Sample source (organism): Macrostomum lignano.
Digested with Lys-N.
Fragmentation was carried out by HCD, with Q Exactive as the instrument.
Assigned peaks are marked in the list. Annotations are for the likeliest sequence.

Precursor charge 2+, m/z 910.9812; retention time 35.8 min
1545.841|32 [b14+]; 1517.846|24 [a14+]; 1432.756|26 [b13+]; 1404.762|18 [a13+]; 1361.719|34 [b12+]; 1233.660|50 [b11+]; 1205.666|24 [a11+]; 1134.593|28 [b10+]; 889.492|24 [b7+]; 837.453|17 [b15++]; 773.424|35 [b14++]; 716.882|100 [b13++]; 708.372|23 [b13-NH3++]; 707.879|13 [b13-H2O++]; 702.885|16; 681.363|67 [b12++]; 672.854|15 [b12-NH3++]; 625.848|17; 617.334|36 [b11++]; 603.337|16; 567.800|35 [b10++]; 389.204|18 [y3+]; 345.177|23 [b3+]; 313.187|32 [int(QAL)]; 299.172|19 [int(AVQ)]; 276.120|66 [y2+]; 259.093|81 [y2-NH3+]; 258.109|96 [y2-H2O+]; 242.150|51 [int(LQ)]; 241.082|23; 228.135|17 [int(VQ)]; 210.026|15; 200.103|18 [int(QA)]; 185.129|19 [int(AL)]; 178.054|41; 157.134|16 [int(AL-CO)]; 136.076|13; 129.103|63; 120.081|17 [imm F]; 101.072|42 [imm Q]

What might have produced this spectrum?
* KTDLRFQSSAVQALQE [confident, 99%]

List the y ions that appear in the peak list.
y2 and y3.